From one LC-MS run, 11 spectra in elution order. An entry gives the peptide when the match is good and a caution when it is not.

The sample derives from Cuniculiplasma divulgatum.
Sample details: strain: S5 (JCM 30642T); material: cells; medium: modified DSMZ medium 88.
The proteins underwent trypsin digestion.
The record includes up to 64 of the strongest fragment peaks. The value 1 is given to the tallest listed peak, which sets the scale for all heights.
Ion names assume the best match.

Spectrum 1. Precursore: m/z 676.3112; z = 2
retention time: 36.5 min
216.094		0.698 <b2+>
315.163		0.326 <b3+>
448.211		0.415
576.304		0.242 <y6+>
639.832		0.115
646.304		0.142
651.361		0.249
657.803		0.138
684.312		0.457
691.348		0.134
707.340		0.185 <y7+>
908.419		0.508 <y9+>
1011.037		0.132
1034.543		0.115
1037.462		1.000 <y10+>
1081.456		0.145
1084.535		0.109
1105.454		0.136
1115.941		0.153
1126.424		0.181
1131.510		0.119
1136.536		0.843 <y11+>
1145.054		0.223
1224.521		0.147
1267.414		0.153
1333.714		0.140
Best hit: SQVESNMGADSVK [0.90]
Mods: none; Protein: Aldo/keto reductase (CPM_1062, A0A1N5UPF3); Position in protein: 278-290; Protein's organism: Cuniculiplasma divulgatum; Order taken from the database: S1-Q2, S5-N6, G8-K13

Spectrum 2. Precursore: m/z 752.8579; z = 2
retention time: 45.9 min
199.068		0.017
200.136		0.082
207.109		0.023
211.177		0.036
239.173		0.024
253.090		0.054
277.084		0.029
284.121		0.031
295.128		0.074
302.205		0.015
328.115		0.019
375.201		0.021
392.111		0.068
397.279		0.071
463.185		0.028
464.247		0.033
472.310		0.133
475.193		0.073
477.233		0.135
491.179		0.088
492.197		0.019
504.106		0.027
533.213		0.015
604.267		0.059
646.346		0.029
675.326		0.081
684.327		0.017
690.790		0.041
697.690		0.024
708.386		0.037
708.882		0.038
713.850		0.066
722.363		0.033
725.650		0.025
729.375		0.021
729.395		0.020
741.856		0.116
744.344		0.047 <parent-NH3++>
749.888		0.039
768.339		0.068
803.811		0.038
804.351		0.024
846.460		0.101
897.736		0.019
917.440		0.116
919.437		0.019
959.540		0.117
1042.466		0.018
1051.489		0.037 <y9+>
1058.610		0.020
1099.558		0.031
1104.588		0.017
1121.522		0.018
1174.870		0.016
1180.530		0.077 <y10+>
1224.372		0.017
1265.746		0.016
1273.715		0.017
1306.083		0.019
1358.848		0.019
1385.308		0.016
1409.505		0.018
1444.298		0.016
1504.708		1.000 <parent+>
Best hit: NPIESENVC[Carbamidomethyl]SLSR [0.60]

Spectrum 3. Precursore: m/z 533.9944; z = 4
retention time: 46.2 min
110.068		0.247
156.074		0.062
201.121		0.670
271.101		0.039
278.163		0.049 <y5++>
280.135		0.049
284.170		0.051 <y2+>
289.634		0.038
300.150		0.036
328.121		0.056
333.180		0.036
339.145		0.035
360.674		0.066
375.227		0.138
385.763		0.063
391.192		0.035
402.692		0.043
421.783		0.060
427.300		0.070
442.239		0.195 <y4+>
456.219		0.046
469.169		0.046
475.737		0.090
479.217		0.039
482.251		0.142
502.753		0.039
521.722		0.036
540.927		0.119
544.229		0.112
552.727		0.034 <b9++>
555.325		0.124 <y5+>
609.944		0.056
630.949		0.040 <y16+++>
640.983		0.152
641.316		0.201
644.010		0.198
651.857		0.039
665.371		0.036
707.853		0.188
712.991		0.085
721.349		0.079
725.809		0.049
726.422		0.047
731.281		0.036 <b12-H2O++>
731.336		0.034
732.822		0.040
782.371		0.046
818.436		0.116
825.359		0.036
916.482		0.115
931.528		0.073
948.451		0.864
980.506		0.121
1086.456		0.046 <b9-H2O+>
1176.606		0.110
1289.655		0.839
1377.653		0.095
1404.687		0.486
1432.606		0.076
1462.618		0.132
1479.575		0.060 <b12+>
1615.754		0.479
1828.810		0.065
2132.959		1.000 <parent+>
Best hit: ELEEHHEEAMEDVLGTHK [0.90]
Mods: none; Protein: Transcriptional activator TenA (CPM_0792, A0A1N5U5B4); Position in protein: 184-201; Protein's organism: Cuniculiplasma divulgatum; Order taken from the database: E1-L2, E3-A9, M10-D12, G15-T16, H17-K18

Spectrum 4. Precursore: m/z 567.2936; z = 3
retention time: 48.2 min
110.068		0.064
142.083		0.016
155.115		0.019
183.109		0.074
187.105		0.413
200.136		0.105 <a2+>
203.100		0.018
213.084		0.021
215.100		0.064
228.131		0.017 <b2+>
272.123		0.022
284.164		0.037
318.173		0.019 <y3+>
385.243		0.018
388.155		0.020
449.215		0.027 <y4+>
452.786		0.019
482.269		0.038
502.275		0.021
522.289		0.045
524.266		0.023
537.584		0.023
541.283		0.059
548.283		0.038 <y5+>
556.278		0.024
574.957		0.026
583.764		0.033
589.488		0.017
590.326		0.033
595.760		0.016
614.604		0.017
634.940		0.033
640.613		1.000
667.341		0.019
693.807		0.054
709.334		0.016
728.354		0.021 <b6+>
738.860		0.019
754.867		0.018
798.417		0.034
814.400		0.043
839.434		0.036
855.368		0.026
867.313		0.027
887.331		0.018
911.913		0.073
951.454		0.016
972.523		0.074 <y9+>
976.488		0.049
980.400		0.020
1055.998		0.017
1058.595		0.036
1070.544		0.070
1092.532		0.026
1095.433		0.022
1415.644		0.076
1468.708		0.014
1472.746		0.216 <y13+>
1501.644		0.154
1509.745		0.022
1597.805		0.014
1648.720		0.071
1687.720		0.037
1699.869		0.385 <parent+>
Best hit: NINEEKPDLVVMGNK [0.90]
Mods: none; Protein: UspA family nucleotide-binding protein (CPM_1833, A0A1N5WM63); Position in protein: 107-121; Protein's organism: Cuniculiplasma divulgatum; Order taken from the database: N1-I2, N3-K6, P7-V10, G13-K15

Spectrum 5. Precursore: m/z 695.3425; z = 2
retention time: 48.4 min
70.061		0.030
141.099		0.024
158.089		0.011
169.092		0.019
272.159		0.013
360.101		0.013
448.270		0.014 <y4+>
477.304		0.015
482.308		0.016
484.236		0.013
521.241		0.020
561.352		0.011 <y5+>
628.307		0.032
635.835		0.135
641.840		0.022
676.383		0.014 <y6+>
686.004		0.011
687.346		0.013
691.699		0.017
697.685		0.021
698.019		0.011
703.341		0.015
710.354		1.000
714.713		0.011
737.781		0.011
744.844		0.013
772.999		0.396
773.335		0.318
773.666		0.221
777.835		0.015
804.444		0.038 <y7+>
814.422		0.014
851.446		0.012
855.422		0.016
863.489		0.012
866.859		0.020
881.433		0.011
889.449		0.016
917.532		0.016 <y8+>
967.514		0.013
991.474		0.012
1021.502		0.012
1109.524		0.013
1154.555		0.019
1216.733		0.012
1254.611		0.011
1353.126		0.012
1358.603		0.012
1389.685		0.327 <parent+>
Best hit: ENDNIQDISTLK [0.90]
Mods: none; Protein: Replication factor A large subunit (CPM_0413, A0A1N5T3C7); Position in protein: 206-217; Protein's organism: Cuniculiplasma divulgatum; Order taken from the database: E1-N4, S9-K12

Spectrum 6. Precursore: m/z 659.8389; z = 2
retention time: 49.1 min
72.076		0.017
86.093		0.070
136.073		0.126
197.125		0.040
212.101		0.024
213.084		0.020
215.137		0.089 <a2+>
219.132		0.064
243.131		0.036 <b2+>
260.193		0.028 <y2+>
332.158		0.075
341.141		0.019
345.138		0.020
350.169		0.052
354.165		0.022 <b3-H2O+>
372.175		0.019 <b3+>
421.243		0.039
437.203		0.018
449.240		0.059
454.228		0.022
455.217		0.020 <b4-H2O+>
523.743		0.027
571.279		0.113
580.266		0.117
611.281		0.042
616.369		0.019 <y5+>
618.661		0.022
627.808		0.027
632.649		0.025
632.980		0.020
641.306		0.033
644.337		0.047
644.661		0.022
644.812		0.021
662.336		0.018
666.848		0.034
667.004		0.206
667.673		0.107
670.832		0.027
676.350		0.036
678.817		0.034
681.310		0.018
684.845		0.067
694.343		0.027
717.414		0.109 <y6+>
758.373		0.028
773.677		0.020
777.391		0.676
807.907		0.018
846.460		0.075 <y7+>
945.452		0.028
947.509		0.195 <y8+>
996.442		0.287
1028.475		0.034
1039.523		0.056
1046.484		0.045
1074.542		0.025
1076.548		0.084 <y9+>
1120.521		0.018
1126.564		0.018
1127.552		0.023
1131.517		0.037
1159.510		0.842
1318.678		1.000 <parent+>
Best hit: ELETETNEILK [0.90]
Mods: none; Protein: Ala-tRNA(Pro) hydrolase (CSP5_1451, A0A1N5VNL2); Position in protein: 145-155; Protein's organism: Cuniculiplasma divulgatum; Order taken from the database: E1-L2, N7-I9, L10-K11

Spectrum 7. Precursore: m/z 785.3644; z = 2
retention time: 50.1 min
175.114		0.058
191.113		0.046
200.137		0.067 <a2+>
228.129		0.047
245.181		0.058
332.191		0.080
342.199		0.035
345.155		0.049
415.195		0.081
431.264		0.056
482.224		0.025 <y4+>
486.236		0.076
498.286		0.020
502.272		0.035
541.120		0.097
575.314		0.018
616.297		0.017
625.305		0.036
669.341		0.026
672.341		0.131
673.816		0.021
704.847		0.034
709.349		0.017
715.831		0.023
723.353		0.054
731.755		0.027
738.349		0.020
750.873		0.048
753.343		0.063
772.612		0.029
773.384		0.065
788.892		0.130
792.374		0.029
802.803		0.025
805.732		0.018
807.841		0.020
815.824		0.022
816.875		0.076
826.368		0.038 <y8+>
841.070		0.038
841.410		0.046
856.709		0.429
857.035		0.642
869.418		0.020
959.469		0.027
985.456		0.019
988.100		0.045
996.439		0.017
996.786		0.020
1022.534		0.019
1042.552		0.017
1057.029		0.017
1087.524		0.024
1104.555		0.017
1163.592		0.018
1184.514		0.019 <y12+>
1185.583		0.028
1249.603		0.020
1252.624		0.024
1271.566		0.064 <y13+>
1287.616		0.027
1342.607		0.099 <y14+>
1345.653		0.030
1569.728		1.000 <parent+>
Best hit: NIASGMGLSGEAYGDK [0.90]
Mods: none; Protein: prolyl oligopeptidase (CSP5_0260, A0A1N5SK18); Position in protein: 169-184; Protein's organism: Cuniculiplasma divulgatum; Order taken from the database: N1-I2, G5-L8, S9-A12, Y13-K16

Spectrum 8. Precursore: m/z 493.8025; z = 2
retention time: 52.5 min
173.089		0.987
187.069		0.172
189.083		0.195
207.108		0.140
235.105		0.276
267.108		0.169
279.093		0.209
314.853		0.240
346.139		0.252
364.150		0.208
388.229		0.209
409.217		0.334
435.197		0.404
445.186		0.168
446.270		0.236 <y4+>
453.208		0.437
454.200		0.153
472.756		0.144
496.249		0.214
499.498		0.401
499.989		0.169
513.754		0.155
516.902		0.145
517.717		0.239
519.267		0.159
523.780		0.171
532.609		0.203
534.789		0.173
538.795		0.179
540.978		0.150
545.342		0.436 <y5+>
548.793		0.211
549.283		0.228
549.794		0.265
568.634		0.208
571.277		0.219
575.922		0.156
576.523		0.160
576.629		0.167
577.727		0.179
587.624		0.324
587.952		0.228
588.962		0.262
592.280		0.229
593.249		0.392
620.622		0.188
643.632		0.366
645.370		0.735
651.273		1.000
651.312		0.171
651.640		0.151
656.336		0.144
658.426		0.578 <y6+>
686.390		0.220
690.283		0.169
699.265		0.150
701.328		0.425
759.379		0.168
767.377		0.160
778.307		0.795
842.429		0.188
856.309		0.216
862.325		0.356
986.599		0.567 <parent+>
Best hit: TNILVASIR [0.90]
Mods: none; Order taken from the database: T1-I3, A6-R9

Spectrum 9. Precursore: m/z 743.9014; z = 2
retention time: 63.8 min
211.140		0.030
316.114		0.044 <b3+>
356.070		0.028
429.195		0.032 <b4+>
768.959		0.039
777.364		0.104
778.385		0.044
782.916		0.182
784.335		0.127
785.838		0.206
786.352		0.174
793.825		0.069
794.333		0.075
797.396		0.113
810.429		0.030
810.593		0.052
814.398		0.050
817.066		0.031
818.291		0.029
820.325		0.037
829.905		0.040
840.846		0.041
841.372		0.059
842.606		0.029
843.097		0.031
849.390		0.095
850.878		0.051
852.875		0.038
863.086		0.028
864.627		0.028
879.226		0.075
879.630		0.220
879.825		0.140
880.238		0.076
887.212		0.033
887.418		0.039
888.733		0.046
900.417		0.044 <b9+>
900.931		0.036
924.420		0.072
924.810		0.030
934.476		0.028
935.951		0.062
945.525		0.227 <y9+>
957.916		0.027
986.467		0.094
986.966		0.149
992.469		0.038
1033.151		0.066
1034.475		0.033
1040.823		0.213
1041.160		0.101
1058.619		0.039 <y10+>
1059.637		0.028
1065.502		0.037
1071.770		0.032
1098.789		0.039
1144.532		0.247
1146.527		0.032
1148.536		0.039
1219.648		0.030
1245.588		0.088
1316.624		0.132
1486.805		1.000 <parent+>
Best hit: EGELIGTEALDIVK [0.90]
Mods: none; Protein: DNA topoisomerase 1 (topA, A0A1N5RXP3); Position in protein: 116-129; Protein's organism: Cuniculiplasma divulgatum; Order taken from the database: E1-E3, G6-A9, L10-K14

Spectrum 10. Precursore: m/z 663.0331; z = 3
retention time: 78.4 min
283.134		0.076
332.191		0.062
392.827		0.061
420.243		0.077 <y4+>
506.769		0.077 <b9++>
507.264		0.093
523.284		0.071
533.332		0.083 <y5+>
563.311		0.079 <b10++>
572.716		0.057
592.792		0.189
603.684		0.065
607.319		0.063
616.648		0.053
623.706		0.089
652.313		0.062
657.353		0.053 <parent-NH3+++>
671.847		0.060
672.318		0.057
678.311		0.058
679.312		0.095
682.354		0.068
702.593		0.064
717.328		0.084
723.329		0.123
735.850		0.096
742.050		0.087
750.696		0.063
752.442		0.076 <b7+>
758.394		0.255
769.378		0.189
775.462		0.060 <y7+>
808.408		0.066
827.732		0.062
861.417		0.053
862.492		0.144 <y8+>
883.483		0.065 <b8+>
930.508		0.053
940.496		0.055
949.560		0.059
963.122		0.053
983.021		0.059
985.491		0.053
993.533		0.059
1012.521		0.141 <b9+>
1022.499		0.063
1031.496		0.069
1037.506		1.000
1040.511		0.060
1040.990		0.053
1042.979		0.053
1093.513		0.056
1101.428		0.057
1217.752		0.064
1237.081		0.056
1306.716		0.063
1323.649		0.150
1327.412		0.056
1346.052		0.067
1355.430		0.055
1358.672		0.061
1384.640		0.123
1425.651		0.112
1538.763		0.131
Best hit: GINRPTLMELSEIISSVK [0.90]
Mods: none; Protein: DUF211 domain-containing protein (CPM_0786, A0A1N5U327); Position in protein: 13-30; Protein's organism: Cuniculiplasma divulgatum; Order taken from the database: G1-L7, E12-I13, S15-K18

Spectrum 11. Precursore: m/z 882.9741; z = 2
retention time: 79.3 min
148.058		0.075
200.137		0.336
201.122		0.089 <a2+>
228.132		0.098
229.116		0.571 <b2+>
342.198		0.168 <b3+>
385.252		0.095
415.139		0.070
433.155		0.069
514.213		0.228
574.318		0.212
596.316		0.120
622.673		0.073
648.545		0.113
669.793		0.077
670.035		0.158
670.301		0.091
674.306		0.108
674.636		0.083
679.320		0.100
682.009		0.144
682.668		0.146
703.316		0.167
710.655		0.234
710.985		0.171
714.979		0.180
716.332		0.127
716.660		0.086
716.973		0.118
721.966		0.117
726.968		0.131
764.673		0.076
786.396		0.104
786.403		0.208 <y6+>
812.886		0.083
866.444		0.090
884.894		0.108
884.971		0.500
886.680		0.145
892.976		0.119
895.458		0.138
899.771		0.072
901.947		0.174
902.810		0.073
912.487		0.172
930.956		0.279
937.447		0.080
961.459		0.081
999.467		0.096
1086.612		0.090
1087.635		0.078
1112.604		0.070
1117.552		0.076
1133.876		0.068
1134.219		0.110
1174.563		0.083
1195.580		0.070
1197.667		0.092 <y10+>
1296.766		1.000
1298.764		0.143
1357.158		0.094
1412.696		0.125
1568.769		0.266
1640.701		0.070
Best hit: EVIPELNAIYTFVEK [0.90]
Mods: none; Protein: GvpD gas vesicle protein, contains RecA/KaiC family ATPase domain (CPM_0402, A0A1N5T216); Position in protein: 120-134; Protein's organism: Cuniculiplasma divulgatum; Order taken from the database: E1-V2, P4-E5, L6-I9, Y10-K15